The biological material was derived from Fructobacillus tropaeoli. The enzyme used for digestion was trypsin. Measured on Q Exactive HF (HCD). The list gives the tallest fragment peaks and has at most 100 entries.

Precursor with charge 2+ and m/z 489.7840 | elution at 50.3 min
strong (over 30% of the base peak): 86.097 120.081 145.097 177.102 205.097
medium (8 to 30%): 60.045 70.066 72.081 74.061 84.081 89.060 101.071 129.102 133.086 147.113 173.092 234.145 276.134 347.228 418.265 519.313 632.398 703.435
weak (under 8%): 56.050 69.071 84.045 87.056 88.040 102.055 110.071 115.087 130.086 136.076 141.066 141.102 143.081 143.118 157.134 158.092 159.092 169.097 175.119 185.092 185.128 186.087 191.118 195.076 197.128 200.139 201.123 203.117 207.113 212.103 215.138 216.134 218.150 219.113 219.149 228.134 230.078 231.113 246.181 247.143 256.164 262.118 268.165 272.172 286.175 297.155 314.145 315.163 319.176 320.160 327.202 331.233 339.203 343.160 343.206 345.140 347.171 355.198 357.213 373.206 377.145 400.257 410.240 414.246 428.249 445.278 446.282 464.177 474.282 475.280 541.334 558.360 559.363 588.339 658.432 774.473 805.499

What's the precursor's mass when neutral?
It is 977.553 Da, since (m/z − 1.00728) × 2 gives that value.

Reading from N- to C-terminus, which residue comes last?
Lysine, i.e. K.

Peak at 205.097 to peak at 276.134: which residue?
The peaks are 71.037 apart, matching alanine (A) with residue mass 71.037.

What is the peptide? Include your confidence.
{"GFAALTALSK": "confident"}

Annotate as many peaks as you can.
177.102 = a2, 120.081 = F immonium, 86.097 = L/I immonium, 205.097 = b2, 145.097 = internal TA-CO, 276.134 = b3, 173.092 = internal TA, 234.145 = y2, 147.113 = y1, 519.313 = y5, 632.398 = y6, 129.102 = y1-H2O, 74.061 = T immonium, 703.435 = y7, 418.265 = y4, 60.045 = S immonium, 84.081 = K-NH3 immonium, 347.228 = y3, 774.473 = y8, 268.165 = internal ALT-H2O, 130.086 = y1-NH3, 115.087 = internal AA-CO, 357.213 = internal AALT, 143.081 = internal AA, 286.175 = internal ALT, 201.123 = internal LS, 157.134 = internal AL-CO, 347.171 = b4, 191.118 = internal FA-CO, 185.128 = internal AL, 219.113 = internal FA, 216.134 = y2-H2O, 319.176 = a4, 256.164 = internal AAL, 400.257 = y4-H2O, 215.138 = internal LT, 373.206 = internal TALS, 197.128 = internal LT-H2O

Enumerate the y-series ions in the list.
y1, y2, y3, y4, y5, y6, y7 and y8.

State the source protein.
3-oxoacyl-[acyl-carrier-protein] synthase 2 (R53137_KAKDMLNK_00838, A0ABN9YS26), residues 208 to 217 (shared; other genes: 1).

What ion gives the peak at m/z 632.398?
At m/z 632.398: y6, corresponding to the last 6 residues (LTALSK), charge 1+.

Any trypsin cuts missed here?
Zero.